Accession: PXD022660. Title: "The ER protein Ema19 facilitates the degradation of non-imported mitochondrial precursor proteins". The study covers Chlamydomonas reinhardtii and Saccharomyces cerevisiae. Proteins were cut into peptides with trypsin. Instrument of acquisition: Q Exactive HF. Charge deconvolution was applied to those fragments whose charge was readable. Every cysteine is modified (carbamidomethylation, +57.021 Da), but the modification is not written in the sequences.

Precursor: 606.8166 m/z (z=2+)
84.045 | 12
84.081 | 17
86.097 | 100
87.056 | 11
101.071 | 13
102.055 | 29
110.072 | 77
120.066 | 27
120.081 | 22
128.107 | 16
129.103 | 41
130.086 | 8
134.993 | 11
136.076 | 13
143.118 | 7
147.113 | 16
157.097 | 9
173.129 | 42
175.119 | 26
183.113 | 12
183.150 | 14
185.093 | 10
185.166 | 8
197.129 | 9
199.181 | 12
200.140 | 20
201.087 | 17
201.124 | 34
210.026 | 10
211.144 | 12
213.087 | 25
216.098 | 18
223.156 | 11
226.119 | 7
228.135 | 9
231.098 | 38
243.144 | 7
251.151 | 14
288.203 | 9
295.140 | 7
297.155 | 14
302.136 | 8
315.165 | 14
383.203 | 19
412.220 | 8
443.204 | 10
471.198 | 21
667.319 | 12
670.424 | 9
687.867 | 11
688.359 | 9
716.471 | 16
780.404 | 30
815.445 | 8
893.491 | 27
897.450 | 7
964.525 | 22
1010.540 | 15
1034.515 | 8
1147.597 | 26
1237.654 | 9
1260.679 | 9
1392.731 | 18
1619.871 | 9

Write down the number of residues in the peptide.
The peptide is 11 residues long.

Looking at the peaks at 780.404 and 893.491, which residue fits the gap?
Peak-to-peak difference 113.087; matches leucine or isoleucine (L/I), residue mass 113.084.

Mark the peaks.
84.05 is immonium E-H2O, 86.10 is immonium L/I, 102.06 is y1-H2O, 110.07 is immonium H, 120.07 is y1, 120.08 is immonium F, 231.10 is y2-H2O, 302.14 is y3-H2O, 443.20 is a4, 471.20 is b4, 667.32 is b6, 780.40 is b7, 893.49 is b8, 964.53 is b9

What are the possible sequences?
GEFHPVLLAET (99%)